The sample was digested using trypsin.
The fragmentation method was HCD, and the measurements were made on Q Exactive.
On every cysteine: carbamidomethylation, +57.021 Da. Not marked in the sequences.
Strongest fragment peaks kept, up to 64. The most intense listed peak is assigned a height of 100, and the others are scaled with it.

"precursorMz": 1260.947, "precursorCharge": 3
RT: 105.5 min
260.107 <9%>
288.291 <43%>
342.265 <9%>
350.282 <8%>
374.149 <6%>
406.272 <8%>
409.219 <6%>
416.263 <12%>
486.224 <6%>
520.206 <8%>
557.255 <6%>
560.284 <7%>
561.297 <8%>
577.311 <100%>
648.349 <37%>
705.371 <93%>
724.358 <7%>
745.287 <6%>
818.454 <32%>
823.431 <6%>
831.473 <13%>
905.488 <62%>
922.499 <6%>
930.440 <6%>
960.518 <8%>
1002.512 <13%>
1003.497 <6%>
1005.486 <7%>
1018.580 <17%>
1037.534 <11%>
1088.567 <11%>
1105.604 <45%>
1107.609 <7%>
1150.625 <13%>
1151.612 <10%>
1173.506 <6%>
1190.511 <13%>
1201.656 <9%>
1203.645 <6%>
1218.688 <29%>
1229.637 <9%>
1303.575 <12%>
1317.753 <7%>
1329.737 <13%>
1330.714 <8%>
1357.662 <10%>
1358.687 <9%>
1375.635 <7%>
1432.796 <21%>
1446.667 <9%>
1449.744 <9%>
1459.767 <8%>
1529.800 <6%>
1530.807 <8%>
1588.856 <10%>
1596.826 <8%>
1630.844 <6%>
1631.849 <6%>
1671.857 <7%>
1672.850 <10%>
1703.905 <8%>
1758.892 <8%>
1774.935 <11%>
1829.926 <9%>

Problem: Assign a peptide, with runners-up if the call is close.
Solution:
1. VCNPGGCTGSSILAAFDDAIADGVDVLSLSLGAPAYAR (very strong)

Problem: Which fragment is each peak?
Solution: 577.311 -> y5, 705.371 -> y7, 905.488 -> y9, 1105.604 -> y11, 648.349 -> y6, 818.454 -> y8, 1218.688 -> y12, 1432.796 -> y14, 1018.580 -> y10, 1190.511 -> b12, 1303.575 -> b13, 1774.935 -> y18, 1037.534 -> y21^2, 1088.567 -> y11-NH3, 1588.856 -> y16, 1201.656 -> y12-NH3, 260.107 -> b2, 1459.767 -> y30-NH3^2, 1703.905 -> y17, 1317.753 -> y13, 560.284 -> y5-NH3, 745.287 -> b7, 409.219 -> y3, 374.149 -> b3

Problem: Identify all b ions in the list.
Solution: b2, b3, b7, b12 and b13.

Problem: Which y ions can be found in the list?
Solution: y3, y5, y6, y7, y8, y9, y10, y11, y12, y13, y14, y16, y17, y18 and y21.

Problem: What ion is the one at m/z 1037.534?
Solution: That peak, m/z 1037.534, is y21^2: the last 21 residues (DAIADGVDVLSLSLGAPAYAR), charge 2+.

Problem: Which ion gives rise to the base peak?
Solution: It is y5 at m/z 577.311: the last 5 residues (PAYAR), charge 1+.